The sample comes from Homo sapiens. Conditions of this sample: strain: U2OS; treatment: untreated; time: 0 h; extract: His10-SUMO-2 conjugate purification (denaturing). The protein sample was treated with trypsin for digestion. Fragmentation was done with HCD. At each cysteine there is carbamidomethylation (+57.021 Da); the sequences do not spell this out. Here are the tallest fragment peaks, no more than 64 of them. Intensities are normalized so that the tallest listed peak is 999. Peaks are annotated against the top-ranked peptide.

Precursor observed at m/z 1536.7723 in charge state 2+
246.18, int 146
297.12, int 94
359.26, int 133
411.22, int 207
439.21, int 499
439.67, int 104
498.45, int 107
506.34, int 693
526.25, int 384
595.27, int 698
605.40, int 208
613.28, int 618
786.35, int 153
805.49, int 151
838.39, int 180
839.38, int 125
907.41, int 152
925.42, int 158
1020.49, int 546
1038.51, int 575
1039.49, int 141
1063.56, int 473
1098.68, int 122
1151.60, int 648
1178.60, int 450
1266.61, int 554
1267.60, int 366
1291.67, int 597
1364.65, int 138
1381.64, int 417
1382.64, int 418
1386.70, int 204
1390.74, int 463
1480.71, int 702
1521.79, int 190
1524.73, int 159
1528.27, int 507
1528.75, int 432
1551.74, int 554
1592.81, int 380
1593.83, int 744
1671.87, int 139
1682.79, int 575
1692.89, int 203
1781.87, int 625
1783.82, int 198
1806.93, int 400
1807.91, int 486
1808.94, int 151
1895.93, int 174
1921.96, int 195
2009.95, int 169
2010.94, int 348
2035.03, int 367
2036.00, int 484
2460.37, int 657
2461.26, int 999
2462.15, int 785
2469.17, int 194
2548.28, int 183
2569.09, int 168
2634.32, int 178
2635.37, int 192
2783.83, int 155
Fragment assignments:
- 246.18: y2 +VK
- 359.26: y3 +I
- 506.34: y4 +F
- 605.40: y5 +V
- 805.49: y7 +AE
- 1063.56: y9 +EE
- 1178.60: y10 +D
- 1291.67: y11 +L
- 1390.74: y12 +V
- 1521.79: y13 +M
- 1592.81: y14 +A
- 1806.93: y16 +DV
- 1921.96: y17 +D
- 2035.03: y18 +L
- 2634.32: y24
- 439.21: b4
- 526.25: b5 +S
- 613.28: b6 +S
- 838.39: b8 +PQ
- 925.42: b9 +S
- 1038.51: b10 +I
- 1151.60: b11 +L
- 1266.61: b12 +D
- 1381.64: b13 +D
- 1480.71: b14 +V
- 1551.74: b15 +A
- 1682.79: b16 +M
- 1781.87: b17 +V
- 2009.95: b19 +LD
- 595.27: b6-18
- 907.41: b9-18
- 1020.49: b10-18
- 411.22: a4
- 1528.27: prec-17^2
- 1382.64: b13 iso1
- 2010.94: b19 iso1
Candidate peptides:
  VMAHSSPQSILDDVAMVLDEEAEVFIVK (prob. 0.99)
Mass error: +3.4 ppm | Intensity explained: 64% | Backbone bonds with an ion: 20 of 27 | Source protein: RNA-binding protein 25 (RBM25, P49756) | Location: 798-825 | Taxon: Homo sapiens | Order not fixed by the main ion series: V1-H4, P7-Q8, A22-E23, V27-K28